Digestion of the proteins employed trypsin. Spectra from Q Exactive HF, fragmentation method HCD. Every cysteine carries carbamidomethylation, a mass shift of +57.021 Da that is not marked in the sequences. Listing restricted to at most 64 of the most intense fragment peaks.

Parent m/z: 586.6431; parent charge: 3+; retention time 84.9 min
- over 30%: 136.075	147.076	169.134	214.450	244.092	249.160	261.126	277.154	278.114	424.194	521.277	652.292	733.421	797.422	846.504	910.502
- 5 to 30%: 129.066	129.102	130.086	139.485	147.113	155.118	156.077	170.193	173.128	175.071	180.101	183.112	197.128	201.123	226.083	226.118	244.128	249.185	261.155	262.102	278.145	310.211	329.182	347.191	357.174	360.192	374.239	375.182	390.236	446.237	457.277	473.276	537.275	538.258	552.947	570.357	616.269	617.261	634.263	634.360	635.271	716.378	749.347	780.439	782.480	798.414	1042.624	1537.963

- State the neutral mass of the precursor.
  1756.907 Da; that is (m/z − 1.00728) times 3.

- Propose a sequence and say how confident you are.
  {"SSSIYNPVIYIM[Oxidation]LNK": 0.99}

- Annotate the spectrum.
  {"y1-18": 129.102, "y1-17": 130.086, "imm. Y": 136.075, "a2": 147.076, "y1": 147.113, "internal-PV-28": 169.134, "internal-SI-28": 173.128, "b2": 175.071, "internal-SI-18": 183.112, "internal-PV": 197.128, "internal-SI": 201.123, "b3-18": 244.092, "y2-17": 244.128, "internal-IY-28": 249.160, "internal-IM[Oxidation]": 261.126, "y2": 261.155, "b3": 262.102, "internal-IY": 277.154, "internal-YN": 278.114, "internal-PVI": 310.211, "a4": 347.191, "b4-18": 357.174, "y3": 374.239, "b4": 375.182, "internal-IYI": 390.236, "y4-64": 457.277, "internal-PVIY": 473.276, "y4": 521.277, "internal-IYIM[Oxidation]": 537.275, "b5": 538.258, "y5-64": 570.357, "y5": 634.360, "b6-17": 635.271, "b6": 652.292, "y6-64": 733.421, "b7": 749.347, "y6": 797.422, "y7-64": 846.504, "y7": 910.502, "y9-64": 1042.624}

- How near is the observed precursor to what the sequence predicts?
  The expected m/z is 586.6429, making the error +0.3 ppm.

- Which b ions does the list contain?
  b2, b3, b4, b5, b6 and b7.

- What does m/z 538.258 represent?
  m/z 538.258 is labelled b5, which refers to the first 5 residues (SSSIY), charge 1+.

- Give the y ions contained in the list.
  y1, y2, y3, y4, y5, y6 and y7.